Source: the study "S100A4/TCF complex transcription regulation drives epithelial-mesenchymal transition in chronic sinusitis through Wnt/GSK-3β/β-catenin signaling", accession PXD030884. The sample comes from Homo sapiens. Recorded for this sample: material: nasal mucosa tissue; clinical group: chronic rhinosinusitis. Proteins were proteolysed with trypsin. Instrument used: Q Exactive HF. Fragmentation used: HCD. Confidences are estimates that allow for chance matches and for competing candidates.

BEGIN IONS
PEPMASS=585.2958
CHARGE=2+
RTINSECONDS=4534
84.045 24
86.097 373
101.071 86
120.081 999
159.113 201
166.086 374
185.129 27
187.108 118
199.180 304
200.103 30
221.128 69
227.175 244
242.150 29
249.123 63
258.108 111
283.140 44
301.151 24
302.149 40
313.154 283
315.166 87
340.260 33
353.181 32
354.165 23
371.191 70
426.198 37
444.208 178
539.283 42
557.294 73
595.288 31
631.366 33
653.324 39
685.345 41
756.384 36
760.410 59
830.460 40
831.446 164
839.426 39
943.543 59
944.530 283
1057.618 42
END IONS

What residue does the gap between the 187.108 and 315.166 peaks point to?
Observed 128.058, residue mass 128.059, matched to glutamine (Q).

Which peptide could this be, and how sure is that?
* SVQEIQATFF | almost certain

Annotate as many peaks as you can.
84.045 immonium E-H2O, 86.097 immonium L/I, 101.071 immonium Q, 120.081 immonium F, 159.113 a2, 166.086 y1, 187.108 b2, 200.103 int. QA, 221.128 int. TF-CO, 242.150 int. IQ, 249.123 int. TF, 258.108 int. QE, 283.140 int. QAT-H2O, 301.151 int. QAT, 313.154 y2, 315.166 b3, 353.181 int. QEI-H2O, 371.191 int. QEI, 426.198 b4-H2O, 444.208 b4, 539.283 b5-H2O, 557.294 b5, 595.288 y5-H2O, 685.345 b6, 756.384 b7, 839.426 b8-H2O

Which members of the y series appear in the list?
y1 and y2.

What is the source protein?
Alpha-1-acid glycoprotein 2 (ORM2, P19652), residues 58 to 67; the same sequence is also encoded elsewhere (other genes: 1).

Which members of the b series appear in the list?
b2, b3, b4, b5, b6 and b7.